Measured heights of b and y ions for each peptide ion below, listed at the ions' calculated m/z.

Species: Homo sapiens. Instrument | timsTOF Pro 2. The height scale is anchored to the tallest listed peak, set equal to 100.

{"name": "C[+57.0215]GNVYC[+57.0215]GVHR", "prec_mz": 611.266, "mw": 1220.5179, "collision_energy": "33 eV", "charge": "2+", "ions": [[332.1023,24,"b3"],[411.2463,23,"y3"],[594.2341,38,"b5"],[628.2984,29,"y5"],[791.3617,100,"y6"],[890.4301,55,"y7"],[1004.4731,19,"y8"],[1061.4945,17,"y9"]]}

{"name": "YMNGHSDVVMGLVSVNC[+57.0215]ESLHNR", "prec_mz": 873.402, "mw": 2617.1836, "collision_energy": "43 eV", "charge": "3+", "ions": [[403.1503,75,"b7++"],[409.1540,35,"b3"],[426.2208,54,"y3"],[466.1755,6,"b4"],[502.2187,42,"b9++"],[515.2302,52,"y8++"],[539.3049,67,"y4"],[567.7390,10,"b10++"],[596.2497,38,"b11++"],[603.2344,36,"b5"],[608.2804,71,"y10++"],[626.3369,41,"y5"],[652.7917,90,"b12++"],[657.8146,66,"y11++"],[690.2664,10,"b6"],[714.3566,5,"y12++"],[742.8674,75,"y13++"],[745.8420,47,"b14++"],[755.3795,29,"y6"],[805.2933,60,"b7"],[904.3618,49,"b8"],[915.4101,41,"y7"],[1003.4302,48,"b9"],[1029.4530,63,"y8"],[1040.4503,72,"b19++"],[1077.0150,44,"y19++"],[1128.5215,29,"y9"],[1134.4707,15,"b10"],[1191.4922,33,"b11"],[1215.5535,100,"y10"],[1304.5762,20,"b12"],[1314.6219,30,"y11"],[1403.6447,18,"b13"],[1490.6766,32,"b14"]]}

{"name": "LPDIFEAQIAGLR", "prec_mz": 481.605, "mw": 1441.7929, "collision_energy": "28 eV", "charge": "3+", "ions": [[326.1711,68,"b3"],[329.2057,60,"y6++"],[345.2245,68,"y3"],[416.2616,100,"y4"],[439.2551,43,"b4"],[529.3456,67,"y5"],[559.3218,27,"y10++"],[586.3235,35,"b5"],[657.4042,38,"y6"],[715.3661,60,"b6"],[728.4413,64,"y7"],[786.4033,38,"b7"],[914.4618,58,"b8"]]}